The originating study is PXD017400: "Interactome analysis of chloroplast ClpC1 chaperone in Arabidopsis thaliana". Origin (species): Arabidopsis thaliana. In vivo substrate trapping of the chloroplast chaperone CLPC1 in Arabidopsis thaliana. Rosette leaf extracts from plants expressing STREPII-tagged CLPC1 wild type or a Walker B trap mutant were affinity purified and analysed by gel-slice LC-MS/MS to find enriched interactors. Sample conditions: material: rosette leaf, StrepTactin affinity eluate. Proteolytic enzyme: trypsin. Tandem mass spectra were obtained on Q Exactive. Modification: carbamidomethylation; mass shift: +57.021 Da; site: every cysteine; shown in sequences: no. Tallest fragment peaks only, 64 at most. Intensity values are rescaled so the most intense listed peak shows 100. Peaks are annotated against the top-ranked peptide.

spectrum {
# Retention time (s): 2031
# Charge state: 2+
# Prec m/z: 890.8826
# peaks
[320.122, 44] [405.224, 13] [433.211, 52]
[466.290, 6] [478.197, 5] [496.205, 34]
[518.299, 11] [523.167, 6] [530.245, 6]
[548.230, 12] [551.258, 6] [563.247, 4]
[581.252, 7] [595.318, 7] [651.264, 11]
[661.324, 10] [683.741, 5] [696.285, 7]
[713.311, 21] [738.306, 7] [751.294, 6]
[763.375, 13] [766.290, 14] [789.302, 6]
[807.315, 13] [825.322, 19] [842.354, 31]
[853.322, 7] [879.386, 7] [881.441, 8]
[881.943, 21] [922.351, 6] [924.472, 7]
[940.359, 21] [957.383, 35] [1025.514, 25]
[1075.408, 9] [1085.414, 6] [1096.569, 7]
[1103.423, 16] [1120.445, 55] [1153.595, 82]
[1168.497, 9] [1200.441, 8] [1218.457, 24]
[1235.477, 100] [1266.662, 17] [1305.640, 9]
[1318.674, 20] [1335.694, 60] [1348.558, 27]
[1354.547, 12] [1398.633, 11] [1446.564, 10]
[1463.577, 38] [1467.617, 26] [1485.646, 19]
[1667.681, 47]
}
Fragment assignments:
713.311 y6
842.354 y7
957.383 y8
1120.445 y9
1235.477 y10
1348.558 y11
1463.577 y12
1667.681 y14
433.211 b4
661.324 b6
1398.633 b12
1485.646 b13
696.285 y6-NH3
825.322 y7-NH3
940.359 y8-NH3
1103.423 y9-NH3
1218.457 y10-NH3
1446.564 y12-NH3
1467.617 b13-H2O
523.167 int DYDE
Hits:
  IGFDLDYDEKDSSYN - almost certain, 99%
Bonds covered: 10 of 14; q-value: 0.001